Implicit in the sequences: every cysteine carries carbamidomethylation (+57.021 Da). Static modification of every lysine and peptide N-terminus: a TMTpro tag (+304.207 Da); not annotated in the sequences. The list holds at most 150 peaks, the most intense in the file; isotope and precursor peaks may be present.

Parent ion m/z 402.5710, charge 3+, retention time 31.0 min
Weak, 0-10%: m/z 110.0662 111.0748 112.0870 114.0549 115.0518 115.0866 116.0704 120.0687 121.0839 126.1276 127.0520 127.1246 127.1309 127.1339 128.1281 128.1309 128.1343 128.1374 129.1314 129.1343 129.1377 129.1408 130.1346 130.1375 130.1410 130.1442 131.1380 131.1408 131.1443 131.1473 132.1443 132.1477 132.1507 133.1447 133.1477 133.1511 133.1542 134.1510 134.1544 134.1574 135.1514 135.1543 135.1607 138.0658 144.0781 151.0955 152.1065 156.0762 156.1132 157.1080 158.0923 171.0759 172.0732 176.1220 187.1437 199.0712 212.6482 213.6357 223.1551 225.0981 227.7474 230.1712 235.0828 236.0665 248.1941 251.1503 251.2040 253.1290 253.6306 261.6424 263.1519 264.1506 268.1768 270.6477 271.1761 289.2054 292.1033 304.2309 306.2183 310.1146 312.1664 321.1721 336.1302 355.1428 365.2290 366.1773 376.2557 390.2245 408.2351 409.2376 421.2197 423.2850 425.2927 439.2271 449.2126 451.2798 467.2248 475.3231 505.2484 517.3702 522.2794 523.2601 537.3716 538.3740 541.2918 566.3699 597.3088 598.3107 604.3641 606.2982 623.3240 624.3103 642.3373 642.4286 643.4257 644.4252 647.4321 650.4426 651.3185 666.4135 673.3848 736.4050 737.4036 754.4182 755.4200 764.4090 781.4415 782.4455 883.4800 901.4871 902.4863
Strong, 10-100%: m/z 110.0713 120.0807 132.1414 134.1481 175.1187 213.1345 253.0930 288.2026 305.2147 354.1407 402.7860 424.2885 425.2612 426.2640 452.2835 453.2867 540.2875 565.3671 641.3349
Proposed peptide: FITDHIR
Confidence: high
Could also be: n/a
PTMs: only the fixed ones | Intensity explained: 88% | Backbone bonds with an ion: 6 of 6 | Organism: Homo sapiens | Precursor neutral mass: 1204.691 Da | Specificity: one end was not made by the enzyme
Fragment annotation: imm H at 110.0713, imm H isotope at 111.0748, imm R-NH3 at 112.0870, imm F at 120.0807, imm F isotope at 121.0839, reporter at 126.1276, reporter at 127.1246, reporter at 127.1309, reporter at 127.1339, reporter at 128.1281, reporter at 128.1309, reporter at 128.1343, reporter at 128.1374, reporter at 129.1314, reporter at 129.1343, reporter at 129.1377, reporter at 129.1408, reporter at 130.1346, reporter at 130.1375, reporter at 130.1410, reporter at 130.1442, reporter at 131.1380, reporter at 131.1408, reporter at 131.1443, reporter at 131.1473, reporter at 132.1414, reporter at 132.1443, reporter at 132.1477, reporter at 132.1507, reporter at 133.1447, reporter at 133.1477, reporter at 133.1511, reporter at 133.1542, reporter at 134.1481, reporter at 134.1510, reporter at 134.1544, reporter at 134.1574, reporter at 135.1514, reporter at 135.1543, reporter at 135.1607, y1-H2O at 157.1080, y1-NH3 at 158.0923, y1 at 175.1187, y1 isotope at 176.1220, y3++ at 213.1345, y3++ isotope at 213.6357, int(HI-CO) at 223.1551, int(DH-CO) at 225.0981, int(HI) at 251.1503, int(DH) at 253.0930, y4-H2O++ at 261.6424, y4++ at 270.6477, y2-NH3 at 271.1761, y2 at 288.2026, y2 isotope at 289.2054, whole tag at 305.2147, whole tag isotope at 306.2183, y5-H2O++ at 312.1664, y5++ at 321.1721, int(TDH-H2O) at 336.1302, int(TDH) at 354.1407, int(TDH) isotope at 355.1428, int(DHI) at 366.1773, y3-NH3 at 408.2351, y3-NH3 isotope at 409.2376, a1 at 424.2885, y3 at 425.2612, a1 isotope at 425.2927, y3 isotope at 426.2640, b1 at 452.2835, b1 isotope at 453.2867, int(ITDH) at 467.2248, y4-H2O at 522.2794, y4-NH3 at 523.2601, a2 at 537.3716, a2 isotope at 538.3740, y4 at 540.2875, y4 isotope at 541.2918, b2 at 565.3671, b2 isotope at 566.3699, y5-H2O at 623.3240, y5-NH3 at 624.3103, y5 at 641.3349, y5 isotope at 642.3373, b3 at 666.4135, y6-H2O at 736.4050, y6-H2O isotope at 737.4036, y6 at 754.4182, y6 isotope at 755.4200, b4 at 781.4415, b4 isotope at 782.4455

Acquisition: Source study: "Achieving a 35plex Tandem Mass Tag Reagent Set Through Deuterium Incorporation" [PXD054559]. Derived from Homo sapiens. Sample details: material: cells. For digestion, trypsin was used. Acquired with HCD fragmentation.